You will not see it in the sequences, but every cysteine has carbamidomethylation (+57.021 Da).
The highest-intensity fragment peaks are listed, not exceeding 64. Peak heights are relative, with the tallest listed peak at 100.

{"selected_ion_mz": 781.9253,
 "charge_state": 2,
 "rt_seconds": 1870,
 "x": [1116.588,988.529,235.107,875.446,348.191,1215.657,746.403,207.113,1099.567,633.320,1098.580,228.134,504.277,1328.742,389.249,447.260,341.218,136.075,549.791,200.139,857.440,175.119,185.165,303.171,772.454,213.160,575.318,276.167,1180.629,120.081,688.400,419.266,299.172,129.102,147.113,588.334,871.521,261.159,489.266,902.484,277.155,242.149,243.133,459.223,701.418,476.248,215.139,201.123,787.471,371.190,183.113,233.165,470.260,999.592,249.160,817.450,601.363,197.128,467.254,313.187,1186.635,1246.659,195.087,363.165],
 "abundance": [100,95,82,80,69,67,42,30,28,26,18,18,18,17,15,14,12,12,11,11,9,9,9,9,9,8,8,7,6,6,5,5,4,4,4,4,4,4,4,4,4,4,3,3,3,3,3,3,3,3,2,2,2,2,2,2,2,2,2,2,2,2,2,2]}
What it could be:
#1 AYIVQLQ[Deamidated]IEDLTR (secure, 99%)
Mods: deamidation on Q7 | Error: +0.6 ppm | Explained intensity: 90% | Bond coverage: 11 of 12 | From protein: Splicing factor 1 (SF1, Q15637) | Residues: 51-63 | Organism: Homo sapiens | Order taken from the database: A1-Y2
Fragment matches: 136.075 -> Imm-Y, 175.119 -> y1, 185.165 -> internal IV-CO, 197.128 -> internal LT-H2O, 200.139 -> internal VQ-CO, 207.113 -> a2, 213.160 -> internal IV, 215.139 -> internal LT, 228.134 -> internal VQ, 235.107 -> b2, 242.149 -> internal QL, 243.133 -> internal LQ[Deamidated], 249.160 -> internal YI-CO, 276.167 -> y2, 277.155 -> internal YI, 341.218 -> internal IVQ, 348.191 -> b3, 371.190 -> internal QLQ[Deamidated], 389.249 -> y3, 419.266 -> a4, 447.260 -> b4, 470.260 -> internal VQLQ[Deamidated], 504.277 -> y4, 549.791 -> y9-H2O++, 575.318 -> b5, 633.320 -> y5, 688.400 -> b6, 746.403 -> y6, 817.450 -> b7, 857.440 -> y7-H2O, 875.446 -> y7, 988.529 -> y8, 1098.580 -> y9-H2O, 1099.567 -> y9-NH3, 1116.588 -> y9, 1215.657 -> y10, 1328.742 -> y11

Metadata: The sample was obtained from Homo sapiens. Sample conditions: run type: fraction series; strain: HEK293; material: cells; fraction: 08. The digesting enzyme was trypsin. Method used for fragmentation: HCD.